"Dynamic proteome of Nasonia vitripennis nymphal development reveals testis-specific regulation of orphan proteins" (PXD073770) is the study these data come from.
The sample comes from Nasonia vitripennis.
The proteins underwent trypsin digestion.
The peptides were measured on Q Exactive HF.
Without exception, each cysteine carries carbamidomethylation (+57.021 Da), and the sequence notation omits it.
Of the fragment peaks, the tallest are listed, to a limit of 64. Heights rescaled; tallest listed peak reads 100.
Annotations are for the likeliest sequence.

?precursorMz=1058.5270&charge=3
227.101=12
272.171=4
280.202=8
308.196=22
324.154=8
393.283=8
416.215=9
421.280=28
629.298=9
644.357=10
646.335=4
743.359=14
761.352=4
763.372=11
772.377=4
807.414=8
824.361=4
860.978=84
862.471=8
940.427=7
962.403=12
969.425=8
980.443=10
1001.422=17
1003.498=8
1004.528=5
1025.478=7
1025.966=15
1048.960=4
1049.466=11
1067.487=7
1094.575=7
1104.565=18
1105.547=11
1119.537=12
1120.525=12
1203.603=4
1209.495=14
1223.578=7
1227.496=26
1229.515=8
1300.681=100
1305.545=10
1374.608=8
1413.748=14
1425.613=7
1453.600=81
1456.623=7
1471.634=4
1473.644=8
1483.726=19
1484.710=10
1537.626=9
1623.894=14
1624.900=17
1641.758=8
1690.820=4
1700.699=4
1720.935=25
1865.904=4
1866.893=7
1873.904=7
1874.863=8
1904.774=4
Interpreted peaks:
743.359 → y7+
1003.498 → y9+ +FL
1104.565 → y10+ +T
1203.603 → y11+ +V
1300.681 → y12+ +P
1413.748 → y13+ +I
1623.894 → y15+ +PI
1720.935 → y16+ +P
860.978 → y16++
629.298 → b5+
980.443 → b8+ +TSY
1067.487 → b9+ +S
1227.496 → b10+ +C
1453.600 → b12+ +PE
824.361 → b14++ +PP
1873.904 → b16+ +II
1049.466 → b9-H2O+
1209.495 → b10-H2O+
1425.613 → a12+
227.101 → int. PE
308.196 → int. PPI
324.154 → int. PEP
421.280 → int. PPII
1624.900 → y15+ 13C
Top hit: YQTVHTSYSCPEPPIIPVTFLTSSSYAK - probable, 90%
Modified residues: only the fixed ones | Molecular formula: C145H217N33O45S | Calculated mass: 3172.5427 Da | Error: +5.2 ppm | Share of listed intensity explained: 63% | Bond coverage: 13 of 27 | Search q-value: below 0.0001 | From protein: Neurexin-4 (A0A7M7Q7P0) | Precursor neutral mass: 3172.559 Da | Order not shown by the fragments: Y1-H5, T6-Y8, P11-E12, F20-L21, T22-K28